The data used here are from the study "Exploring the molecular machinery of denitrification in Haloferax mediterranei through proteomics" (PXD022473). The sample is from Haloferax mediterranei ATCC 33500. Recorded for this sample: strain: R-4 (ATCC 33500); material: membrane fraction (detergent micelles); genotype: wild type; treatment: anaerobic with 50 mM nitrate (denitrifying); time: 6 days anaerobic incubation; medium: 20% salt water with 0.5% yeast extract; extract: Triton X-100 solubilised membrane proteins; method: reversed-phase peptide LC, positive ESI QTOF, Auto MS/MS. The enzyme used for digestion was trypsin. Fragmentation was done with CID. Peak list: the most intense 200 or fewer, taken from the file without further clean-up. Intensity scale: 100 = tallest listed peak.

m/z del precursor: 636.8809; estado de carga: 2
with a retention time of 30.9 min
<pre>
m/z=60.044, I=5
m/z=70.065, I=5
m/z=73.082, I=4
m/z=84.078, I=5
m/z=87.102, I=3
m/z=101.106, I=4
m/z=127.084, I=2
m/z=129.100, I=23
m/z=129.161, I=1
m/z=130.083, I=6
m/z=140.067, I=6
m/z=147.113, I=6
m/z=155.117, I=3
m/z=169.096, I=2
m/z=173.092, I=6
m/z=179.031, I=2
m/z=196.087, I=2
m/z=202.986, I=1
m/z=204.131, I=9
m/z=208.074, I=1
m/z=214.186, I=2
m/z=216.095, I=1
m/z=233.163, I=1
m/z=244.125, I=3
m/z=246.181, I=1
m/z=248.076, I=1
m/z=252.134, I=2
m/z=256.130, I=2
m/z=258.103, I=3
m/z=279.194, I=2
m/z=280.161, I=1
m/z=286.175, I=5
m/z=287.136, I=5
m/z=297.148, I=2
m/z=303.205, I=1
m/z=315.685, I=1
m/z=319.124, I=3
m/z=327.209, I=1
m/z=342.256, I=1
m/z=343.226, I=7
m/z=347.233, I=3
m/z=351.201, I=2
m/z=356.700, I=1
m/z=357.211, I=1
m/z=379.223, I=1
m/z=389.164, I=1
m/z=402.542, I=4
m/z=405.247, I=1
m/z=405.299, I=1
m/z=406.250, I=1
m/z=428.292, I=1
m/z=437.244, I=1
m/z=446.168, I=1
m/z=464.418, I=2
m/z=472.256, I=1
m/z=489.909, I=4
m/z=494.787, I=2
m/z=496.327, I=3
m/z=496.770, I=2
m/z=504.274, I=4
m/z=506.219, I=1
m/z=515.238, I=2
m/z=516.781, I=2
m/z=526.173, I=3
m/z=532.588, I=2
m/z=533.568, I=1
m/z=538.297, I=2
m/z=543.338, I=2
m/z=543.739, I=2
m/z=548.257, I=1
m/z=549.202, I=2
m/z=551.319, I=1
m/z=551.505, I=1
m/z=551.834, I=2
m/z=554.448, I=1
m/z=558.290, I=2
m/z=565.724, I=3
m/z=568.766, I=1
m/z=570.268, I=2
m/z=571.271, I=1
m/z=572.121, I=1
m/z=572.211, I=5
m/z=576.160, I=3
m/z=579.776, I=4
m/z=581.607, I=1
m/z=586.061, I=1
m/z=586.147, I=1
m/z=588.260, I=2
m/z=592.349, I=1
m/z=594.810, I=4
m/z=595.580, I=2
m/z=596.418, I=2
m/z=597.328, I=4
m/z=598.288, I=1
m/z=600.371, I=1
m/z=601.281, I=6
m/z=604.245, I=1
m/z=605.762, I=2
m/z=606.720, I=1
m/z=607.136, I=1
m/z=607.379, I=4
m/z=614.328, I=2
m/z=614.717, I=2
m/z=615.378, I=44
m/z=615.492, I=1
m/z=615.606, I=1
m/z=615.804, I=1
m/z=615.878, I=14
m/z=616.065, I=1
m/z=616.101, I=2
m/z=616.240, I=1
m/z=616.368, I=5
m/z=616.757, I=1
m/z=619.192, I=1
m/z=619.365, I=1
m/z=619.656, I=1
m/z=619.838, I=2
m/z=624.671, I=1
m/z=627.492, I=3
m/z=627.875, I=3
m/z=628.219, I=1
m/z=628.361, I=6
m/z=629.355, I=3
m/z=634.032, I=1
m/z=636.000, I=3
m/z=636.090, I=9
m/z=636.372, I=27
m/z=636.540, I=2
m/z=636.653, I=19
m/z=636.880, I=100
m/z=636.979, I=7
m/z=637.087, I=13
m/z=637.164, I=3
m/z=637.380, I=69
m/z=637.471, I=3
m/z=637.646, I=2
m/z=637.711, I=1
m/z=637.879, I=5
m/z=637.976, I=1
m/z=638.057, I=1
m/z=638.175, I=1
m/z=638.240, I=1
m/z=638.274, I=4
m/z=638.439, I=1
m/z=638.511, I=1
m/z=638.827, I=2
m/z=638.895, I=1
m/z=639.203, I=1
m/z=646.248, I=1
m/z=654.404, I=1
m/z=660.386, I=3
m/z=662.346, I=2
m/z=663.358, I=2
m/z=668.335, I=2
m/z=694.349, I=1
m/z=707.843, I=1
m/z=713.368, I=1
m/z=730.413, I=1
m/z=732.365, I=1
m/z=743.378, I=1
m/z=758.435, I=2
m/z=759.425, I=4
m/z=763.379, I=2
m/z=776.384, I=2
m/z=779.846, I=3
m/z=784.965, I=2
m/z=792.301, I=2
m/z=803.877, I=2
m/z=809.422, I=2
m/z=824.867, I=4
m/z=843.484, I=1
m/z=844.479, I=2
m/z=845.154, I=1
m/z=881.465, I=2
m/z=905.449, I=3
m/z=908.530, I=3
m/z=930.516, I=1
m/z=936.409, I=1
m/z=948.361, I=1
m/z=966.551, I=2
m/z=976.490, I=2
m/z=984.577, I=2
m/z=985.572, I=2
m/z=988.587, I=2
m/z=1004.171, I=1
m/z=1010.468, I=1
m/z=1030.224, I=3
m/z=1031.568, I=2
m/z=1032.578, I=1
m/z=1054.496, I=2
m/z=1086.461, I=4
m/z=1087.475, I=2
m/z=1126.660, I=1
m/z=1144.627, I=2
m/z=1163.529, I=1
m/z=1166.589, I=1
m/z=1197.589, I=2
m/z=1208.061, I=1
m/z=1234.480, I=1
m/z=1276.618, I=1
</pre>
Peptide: KITK[Carbamyl]DTPVTVK (tentative, 40%)
Precursor neutral mass: 1271.747 Da
Peaks accounted for: 147.113 y1+ | 246.181 y2+ | 347.233 y3+ | 759.425 y7+ | 930.516 y8+ | 1031.568 y9+ | 629.355 b5+ | 730.413 b6+ | 1126.660 b10+ | 428.292 y4-H2O+ | 496.327 b4-H2O+ | 356.700 b6-H2O++ | 908.530 b8-H2O+ | 101.106 a1+ | 627.875 precursor-H2O++ | 628.361 precursor-NH3++ | 636.880 precursor++ | 70.065 Imm-P | 1032.578 y9+ isotope